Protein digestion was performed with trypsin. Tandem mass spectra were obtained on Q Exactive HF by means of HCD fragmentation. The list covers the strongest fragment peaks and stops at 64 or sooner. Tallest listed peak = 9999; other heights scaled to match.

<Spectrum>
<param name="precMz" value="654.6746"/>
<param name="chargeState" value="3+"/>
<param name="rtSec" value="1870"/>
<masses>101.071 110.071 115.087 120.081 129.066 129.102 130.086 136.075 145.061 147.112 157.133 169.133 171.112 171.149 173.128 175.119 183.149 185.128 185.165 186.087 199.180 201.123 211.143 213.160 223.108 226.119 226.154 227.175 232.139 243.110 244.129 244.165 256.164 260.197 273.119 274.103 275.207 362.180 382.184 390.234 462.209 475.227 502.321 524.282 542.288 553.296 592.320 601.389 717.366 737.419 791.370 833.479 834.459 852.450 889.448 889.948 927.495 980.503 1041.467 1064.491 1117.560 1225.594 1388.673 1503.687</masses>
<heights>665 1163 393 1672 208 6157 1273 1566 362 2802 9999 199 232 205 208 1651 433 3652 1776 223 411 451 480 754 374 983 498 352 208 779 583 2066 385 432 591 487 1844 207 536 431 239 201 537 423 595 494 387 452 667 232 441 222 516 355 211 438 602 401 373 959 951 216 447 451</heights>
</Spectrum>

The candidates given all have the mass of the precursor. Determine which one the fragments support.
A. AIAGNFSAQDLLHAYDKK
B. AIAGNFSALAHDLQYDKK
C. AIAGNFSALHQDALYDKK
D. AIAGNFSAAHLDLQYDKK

Option C.

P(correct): 99%
What each peak is: a2 (157.133) | y1-H2O (129.102) | b2 (185.128) | y1 (147.112) | y2 (275.207) | immonium F (120.081) | immonium Y (136.075) | y1-NH3 (130.086) | immonium H (110.071) | y9 (1117.560) | internal-AGN (243.110) | immonium Q (101.071) | internal-DK (244.129) | y4 (553.296) | y16++ isotope (889.948) | y3 (390.234) | y8 (980.503) | b3 (256.164) | y7 (852.450) | y6 (737.419) | b12 (1225.594) | y16++ (889.448) | internal-AG (129.066)